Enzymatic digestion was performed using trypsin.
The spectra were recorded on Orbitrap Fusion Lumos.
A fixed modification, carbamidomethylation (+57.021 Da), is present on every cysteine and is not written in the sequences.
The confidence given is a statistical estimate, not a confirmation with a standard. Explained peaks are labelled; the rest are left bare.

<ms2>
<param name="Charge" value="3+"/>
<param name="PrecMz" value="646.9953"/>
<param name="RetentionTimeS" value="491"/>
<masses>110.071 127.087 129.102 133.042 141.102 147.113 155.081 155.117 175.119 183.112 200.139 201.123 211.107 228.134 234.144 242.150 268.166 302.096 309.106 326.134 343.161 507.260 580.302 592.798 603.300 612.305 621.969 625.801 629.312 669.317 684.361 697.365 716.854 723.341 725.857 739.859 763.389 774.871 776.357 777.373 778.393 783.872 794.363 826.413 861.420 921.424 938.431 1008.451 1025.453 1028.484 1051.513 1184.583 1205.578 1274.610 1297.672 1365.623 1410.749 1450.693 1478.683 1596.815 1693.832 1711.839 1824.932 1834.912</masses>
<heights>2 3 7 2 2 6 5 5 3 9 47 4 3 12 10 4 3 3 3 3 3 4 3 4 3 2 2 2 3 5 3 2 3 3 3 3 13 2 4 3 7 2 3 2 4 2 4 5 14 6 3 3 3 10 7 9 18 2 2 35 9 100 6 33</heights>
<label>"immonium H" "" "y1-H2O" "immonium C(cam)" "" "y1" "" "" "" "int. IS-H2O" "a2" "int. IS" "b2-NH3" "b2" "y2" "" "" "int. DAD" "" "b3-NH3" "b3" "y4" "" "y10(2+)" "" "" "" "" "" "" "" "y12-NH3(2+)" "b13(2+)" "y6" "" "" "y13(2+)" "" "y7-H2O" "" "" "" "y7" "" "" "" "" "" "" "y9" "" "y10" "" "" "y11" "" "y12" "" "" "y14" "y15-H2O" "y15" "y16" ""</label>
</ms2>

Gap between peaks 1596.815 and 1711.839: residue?
Difference 115.024, in line with aspartate (D) (residue mass 115.027).

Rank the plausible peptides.
NLDADLLRPHASECISK [confident]

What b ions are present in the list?
b2, b3 and b13.